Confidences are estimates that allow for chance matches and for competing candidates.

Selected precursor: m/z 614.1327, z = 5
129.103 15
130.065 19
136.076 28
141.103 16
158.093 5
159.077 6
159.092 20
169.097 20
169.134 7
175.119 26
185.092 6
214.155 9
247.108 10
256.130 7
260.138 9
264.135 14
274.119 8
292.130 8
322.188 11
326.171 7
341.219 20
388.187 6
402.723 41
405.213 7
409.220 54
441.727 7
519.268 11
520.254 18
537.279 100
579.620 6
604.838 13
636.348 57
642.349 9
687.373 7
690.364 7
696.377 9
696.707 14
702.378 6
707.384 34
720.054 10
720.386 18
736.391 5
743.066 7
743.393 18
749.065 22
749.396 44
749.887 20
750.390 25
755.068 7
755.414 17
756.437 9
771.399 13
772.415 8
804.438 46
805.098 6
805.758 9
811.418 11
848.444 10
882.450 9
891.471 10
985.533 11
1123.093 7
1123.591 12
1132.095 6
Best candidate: QYLLDKKEYRKPIDWGAASPAVQSFR
Estimated confidence: 90%
Lower-ranked matches: n/a
Mods: none
Elemental formula: C141H216N38O39
Precursor error: +6.0 ppm
Bonds covered: 11 of 25
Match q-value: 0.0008
Neutral mass: 3065.627 Da
Residues whose order the peaks leave open: Q1-Y2, L4-A17
Fragment matches:
129.103 15 unassigned
130.065 19 unassigned
136.076 28 immonium Y
141.103 16 int(PA-CO)
158.093 5 y1-NH3
159.077 6 int(AS)
159.092 20 immonium W
169.097 20 int(PA)
169.134 7 unassigned
175.119 26 y1
185.092 6 int(SP)
214.155 9 unassigned
247.108 10 unassigned
256.130 7 int(ASP)
260.138 9 y4-H2O 2+
264.135 14 a2
274.119 8 b2-H2O
292.130 8 b2
322.188 11 y2
326.171 7 int(PID)
341.219 20 unassigned
388.187 6 b3-NH3
402.723 41 y7 2+
405.213 7 b3
409.220 54 y3
441.727 7 unassigned
519.268 11 y4-H2O
520.254 18 y4-NH3
537.279 100 y4
579.620 6 unassigned
604.838 13 unassigned
636.348 57 y5
642.349 9 unassigned
687.373 7 unassigned
690.364 7 y6-NH3
696.377 9 unassigned
696.707 14 unassigned
702.378 6 b17 3+
707.384 34 y6
720.054 10 unassigned
720.386 18 unassigned
736.391 5 unassigned
743.066 7 unassigned
743.393 18 unassigned
749.065 22 unassigned
749.396 44 unassigned
749.887 20 unassigned
750.390 25 unassigned
755.068 7 b19 3+
755.414 17 unassigned
756.437 9 unassigned
771.399 13 unassigned
772.415 8 unassigned
804.438 46 y7
805.098 6 unassigned
805.758 9 unassigned
811.418 11 unassigned
848.444 10 unassigned
882.450 9 unassigned
891.471 10 y8
985.533 11 unassigned
1123.093 7 b19-H2O 2+
1123.591 12 b19-NH3 2+
1132.095 6 b19 2+

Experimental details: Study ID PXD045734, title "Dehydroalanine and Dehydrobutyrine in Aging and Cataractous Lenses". The sample comes from Homo sapiens. Experimental condition: material: lens fiber cells; extract: urea-insoluble fraction; lens region: outer nucleus. Peptides were produced with trypsin as the protease. Acquired on Q Exactive with HCD.